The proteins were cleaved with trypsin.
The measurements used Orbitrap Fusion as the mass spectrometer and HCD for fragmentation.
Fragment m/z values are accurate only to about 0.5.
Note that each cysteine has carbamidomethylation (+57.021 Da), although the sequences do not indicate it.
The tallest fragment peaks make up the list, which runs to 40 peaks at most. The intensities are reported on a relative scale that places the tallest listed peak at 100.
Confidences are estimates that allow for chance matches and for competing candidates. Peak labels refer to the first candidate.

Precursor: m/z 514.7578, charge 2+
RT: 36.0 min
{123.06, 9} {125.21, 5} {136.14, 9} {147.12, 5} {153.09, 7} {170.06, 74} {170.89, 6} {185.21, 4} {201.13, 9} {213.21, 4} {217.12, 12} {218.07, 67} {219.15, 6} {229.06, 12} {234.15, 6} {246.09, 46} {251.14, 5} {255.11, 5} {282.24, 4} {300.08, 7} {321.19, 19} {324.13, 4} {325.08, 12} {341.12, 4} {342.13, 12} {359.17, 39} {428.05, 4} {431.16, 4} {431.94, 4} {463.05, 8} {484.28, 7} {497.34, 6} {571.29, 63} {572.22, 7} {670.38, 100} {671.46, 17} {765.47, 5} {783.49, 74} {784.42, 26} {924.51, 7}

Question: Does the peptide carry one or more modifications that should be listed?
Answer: Modifications to report: none.

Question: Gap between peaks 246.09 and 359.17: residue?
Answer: The gap comes to 113.08. The residue that fits is leucine or isoleucine (L/I), residue mass 113.08.

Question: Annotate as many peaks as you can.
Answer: 147.12 (y1), 234.15 (y2), 321.19 (y3), 484.28 (y4), 571.29 (y5), 670.38 (y6), 783.49 (y7), 246.09 (b2), 359.17 (b3), 217.12 (y2-NH3), 765.47 (y7-H2O), 229.06 (b2-NH3), 341.12 (b3-H2O), 342.13 (b3-NH3), 218.07 (a2), 136.14 (Imm-Y), 572.22 (y5 isotope), 671.46 (y6 isotope), 784.42 (y7 isotope)

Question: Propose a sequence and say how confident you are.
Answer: NMLVSYSSK
Certainty: very strong
Other contenders: none

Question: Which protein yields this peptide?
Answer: Aldehyde dehydrogenase (aldA, A0A1S1P1Q5), residues 494 to 502.

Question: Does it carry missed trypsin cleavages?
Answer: It has none.

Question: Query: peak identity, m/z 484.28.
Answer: The peak at m/z 484.28 is assigned to y4, which represents the last 4 residues (YSSK), charge 1+.

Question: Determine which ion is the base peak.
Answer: The peak at m/z 670.38 belongs to y6, i.e. the last 6 residues (VSYSSK), charge 1+.